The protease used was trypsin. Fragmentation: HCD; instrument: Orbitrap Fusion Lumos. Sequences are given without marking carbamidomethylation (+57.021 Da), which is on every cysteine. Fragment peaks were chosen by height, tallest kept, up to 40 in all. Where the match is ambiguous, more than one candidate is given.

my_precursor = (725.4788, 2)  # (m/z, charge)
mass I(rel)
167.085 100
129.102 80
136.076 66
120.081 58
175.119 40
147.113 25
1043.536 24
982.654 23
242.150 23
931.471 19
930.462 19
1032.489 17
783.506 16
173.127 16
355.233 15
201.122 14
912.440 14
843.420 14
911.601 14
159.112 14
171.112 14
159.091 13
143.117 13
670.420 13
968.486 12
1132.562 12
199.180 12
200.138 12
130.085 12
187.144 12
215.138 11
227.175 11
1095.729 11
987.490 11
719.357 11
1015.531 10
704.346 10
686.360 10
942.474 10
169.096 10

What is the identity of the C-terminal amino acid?
That is arginine (R).

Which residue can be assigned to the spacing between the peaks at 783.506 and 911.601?
A gap of 128.095 fits lysine (K), residue mass 128.095.

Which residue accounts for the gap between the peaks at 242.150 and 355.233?
The separation is 113.083, consistent with leucine or isoleucine (L/I) at residue mass 113.084.

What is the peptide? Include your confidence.
GAIILAKLSIVPVR (prob. 99%)

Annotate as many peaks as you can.
y1: 175.12
b3: 242.15
b4: 355.23
y6: 670.42
y7: 783.51
y8: 911.60
y9: 982.65
y10: 1095.73